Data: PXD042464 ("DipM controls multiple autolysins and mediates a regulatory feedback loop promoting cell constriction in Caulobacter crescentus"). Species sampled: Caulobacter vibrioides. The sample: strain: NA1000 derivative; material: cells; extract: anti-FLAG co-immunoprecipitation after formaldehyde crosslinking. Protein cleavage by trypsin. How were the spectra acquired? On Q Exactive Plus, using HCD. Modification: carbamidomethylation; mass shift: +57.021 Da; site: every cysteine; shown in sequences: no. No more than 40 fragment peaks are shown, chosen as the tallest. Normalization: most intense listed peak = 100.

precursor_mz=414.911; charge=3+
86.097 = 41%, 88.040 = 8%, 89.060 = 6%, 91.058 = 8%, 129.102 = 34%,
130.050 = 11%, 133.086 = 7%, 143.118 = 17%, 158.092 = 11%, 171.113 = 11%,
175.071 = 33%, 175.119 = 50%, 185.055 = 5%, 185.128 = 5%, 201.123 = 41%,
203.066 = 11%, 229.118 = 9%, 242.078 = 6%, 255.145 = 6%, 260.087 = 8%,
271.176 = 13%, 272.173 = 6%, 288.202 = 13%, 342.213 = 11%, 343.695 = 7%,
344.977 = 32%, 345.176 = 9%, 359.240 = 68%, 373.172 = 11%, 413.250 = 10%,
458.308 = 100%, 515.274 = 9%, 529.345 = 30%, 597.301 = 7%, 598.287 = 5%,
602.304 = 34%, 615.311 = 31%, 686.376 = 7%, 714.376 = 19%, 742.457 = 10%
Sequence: DSGIKNVAVALR [99%]
Intensity explained: 71% | Bonds covered: 10 of 11 | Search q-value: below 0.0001
Annotation: {"y_4": 458.31, "y_3": 359.24, "y_1": 175.12, "imm. L/I": 86.10, "a_2": 175.07, "b_6": 615.31, "y_5": 529.35, "b_7": 714.38, "internal GI-CO": 143.12, "y_2-NH3": 271.18, "y_2": 288.20, "b_4": 373.17, "internal GI": 171.11, "b_2": 203.07, "y_3-NH3": 342.21, "y_1-NH3": 158.09, "y_7": 742.46, "internal GIKN": 413.25, "a_4": 345.18, "a_1": 88.04, "b_3": 260.09, "b_6-H2O": 597.30, "b_3-H2O": 242.08, "b_6-NH3": 598.29, "internal AL": 185.13, "b_2-H2O": 185.06}